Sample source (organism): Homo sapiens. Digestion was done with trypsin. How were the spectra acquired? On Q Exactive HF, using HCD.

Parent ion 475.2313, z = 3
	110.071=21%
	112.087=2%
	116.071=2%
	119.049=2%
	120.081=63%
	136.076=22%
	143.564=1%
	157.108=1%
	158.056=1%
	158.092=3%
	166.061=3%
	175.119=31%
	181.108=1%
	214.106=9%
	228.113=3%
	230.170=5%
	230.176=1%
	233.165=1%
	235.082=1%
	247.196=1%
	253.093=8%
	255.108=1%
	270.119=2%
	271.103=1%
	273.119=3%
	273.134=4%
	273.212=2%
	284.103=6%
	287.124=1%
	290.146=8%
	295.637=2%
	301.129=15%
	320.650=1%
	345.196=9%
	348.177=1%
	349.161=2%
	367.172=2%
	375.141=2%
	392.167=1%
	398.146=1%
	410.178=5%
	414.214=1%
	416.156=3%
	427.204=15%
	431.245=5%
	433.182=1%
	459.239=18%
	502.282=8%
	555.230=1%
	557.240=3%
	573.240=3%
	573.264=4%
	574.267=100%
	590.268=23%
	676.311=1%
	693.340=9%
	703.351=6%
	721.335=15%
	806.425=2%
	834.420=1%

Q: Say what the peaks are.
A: 175.119: y1, 290.146: y2, 427.204: y3, 214.106: y3^2+, 590.268: y4, 295.637: y4^2+, 703.351: y5, 345.196: b1, 459.239: b2, 574.267: b3, 721.335: b4, 834.420: b5, 157.108: y1-H2O, 158.092: y1-NH3, 273.119: y2-NH3, 410.178: y3-NH3, 573.240: y4-NH3, 287.124: y4-NH3^2+, 557.240: b3-NH3, 431.245: a2, 693.340: a4, 806.425: a5, 253.093: HD internal, 273.134: YH-CO internal, 301.129: YH internal, 414.214: IYH internal, 416.156: YHD internal, 110.071: immonium H, 112.087: immonium R-NH3, 120.081: immonium F, 136.076: immonium Y, 230.170: cleaved tag

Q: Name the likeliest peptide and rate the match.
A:
  [TMT6plex]-DNDFIYHDR | 99%

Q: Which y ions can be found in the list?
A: y1, y2, y3, y4 and y5.